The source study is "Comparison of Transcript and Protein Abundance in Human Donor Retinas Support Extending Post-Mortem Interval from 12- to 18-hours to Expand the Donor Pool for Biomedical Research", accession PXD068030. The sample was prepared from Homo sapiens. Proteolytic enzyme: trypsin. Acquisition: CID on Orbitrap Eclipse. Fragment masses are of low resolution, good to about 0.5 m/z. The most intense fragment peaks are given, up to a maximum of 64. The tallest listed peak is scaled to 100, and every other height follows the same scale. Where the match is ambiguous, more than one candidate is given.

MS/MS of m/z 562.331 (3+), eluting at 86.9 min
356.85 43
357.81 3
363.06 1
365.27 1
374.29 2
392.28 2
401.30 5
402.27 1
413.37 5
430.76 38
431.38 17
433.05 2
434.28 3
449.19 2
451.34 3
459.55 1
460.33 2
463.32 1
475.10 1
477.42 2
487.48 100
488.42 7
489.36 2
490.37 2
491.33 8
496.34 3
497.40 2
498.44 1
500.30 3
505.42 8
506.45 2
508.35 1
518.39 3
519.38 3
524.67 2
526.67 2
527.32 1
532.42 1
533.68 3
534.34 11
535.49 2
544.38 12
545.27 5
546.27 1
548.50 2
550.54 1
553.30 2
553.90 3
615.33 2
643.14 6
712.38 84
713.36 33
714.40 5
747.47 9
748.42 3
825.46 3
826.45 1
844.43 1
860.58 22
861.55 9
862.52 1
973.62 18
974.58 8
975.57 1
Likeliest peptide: [TMTpro]-LISELLPDVPER
Estimated confidence: 0.99
Lower-ranked matches: none found
Modified residues: a TMTpro tag on the N-terminus
Molecular formula: C70[13C]7H130N16[15N]2O23
Calculated mass: 1683.9732 Da
Bonds covered: 7 of 11
Labelled peaks:
y3 401.30
y4 500.30
y5 615.33
y6 712.38
y6^2 356.85
y7 825.46
y7^2 413.37
y9^2 534.34
b4 747.47
b5 860.58
b5^2 430.76
b6 973.62
b6^2 487.48
y3 isotope 402.27
y6 isotope 713.36
b4 isotope 748.42
y7 isotope 826.45
b5 isotope 861.55
b6 isotope 974.58